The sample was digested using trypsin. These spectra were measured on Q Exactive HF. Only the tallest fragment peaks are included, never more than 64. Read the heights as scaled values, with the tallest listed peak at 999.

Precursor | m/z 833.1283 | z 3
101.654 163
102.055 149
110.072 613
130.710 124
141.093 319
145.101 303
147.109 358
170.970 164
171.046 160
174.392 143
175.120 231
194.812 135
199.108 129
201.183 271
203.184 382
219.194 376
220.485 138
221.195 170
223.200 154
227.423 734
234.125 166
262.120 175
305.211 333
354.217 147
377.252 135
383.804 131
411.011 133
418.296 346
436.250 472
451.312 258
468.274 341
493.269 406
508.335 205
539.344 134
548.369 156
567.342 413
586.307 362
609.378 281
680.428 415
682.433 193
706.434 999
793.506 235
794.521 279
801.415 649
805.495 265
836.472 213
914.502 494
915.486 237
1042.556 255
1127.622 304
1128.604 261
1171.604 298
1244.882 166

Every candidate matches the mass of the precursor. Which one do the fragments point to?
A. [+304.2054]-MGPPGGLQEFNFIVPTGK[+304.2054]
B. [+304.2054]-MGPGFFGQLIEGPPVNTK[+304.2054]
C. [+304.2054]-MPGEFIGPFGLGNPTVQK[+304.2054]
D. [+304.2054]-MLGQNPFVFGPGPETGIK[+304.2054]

A, i.e. [+304.2054]-MGPPGGLQEFNFIVPTGK[+304.2054]. Tally of matched b and y ions: 11 for A, 3 for B, 2 for C and 2 for D.

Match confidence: high, 99%
Peak identities:
y1	451.31
y2	508.34
y3	609.38
y4	706.43
y5	805.50
b1	436.25
b2	493.27
b6	801.42
b7	914.50
b8	1042.56
b9	1171.60
imm(E)	102.06
cleaved tag	305.21